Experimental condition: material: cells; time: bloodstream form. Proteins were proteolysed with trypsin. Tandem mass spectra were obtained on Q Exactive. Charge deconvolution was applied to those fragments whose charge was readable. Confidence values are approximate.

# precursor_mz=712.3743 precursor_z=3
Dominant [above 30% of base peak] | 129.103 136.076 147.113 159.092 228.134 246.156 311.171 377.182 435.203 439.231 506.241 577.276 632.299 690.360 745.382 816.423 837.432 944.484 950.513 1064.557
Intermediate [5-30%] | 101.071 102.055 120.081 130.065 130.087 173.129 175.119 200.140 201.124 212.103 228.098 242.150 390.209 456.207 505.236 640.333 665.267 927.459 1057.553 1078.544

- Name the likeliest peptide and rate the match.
  PNVQPLTAEQLQALQEEAR (secure, 99%)

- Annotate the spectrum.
  101.071 = imm. Q, 102.055 = imm. E, 175.119 = y1, 212.103 = b2, 246.156 = y2, 311.171 = b3, 439.231 = b4, 632.299 = y5, 640.333 = int(PLTAEQ), 745.382 = y6, 816.423 = y7, 927.459 = y8-NH3, 944.484 = y8, 1057.553 = y9, 1078.544 = b10

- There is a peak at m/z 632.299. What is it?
  Identity of m/z 632.299: y5 - the last 5 residues (QEEAR), charge 1+.